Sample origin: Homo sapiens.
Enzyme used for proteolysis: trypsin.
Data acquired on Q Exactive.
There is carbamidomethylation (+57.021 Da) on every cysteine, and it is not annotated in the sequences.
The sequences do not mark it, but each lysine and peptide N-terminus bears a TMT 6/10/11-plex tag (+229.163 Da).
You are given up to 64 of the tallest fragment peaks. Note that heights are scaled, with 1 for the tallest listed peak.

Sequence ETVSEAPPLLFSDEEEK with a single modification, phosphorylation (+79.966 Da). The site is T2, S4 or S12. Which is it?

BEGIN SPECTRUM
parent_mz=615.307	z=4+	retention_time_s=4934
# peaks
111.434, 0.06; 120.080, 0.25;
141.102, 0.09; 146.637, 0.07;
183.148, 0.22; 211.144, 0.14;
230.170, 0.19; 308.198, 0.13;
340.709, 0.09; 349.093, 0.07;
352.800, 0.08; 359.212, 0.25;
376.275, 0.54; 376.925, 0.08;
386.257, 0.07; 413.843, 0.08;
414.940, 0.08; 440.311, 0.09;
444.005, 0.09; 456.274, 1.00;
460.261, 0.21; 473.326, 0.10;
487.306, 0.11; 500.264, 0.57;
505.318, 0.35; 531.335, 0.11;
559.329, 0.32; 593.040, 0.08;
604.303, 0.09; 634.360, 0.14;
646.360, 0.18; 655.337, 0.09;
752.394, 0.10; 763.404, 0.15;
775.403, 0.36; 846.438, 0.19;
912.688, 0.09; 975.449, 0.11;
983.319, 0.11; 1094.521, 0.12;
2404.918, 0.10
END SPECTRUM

The site is S12: ETVSEAPPLLFS(ph)DEEEK. The ions b4 at 646.360, b5 at 775.403 and b6 at 846.438 fit S12 and not S4. S12, not T2, is consistent with b2 at 460.261, b3 at 559.329 and b5 at 775.403.

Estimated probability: 99%
Fragment matches:
120.080 → immonium F
183.148 → internal PL-CO
211.144 → internal PL
230.170 → tag ion
308.198 → internal PPL
359.212 → b1
376.275 → y1
460.261 → b2
487.306 → y2-H2O
505.318 → y2
531.335 → a3
559.329 → b3
604.303 → y8-H3PO4++
634.360 → y3
646.360 → b4
763.404 → y4
775.403 → b5
846.438 → b6
1094.521 → y7-H3PO4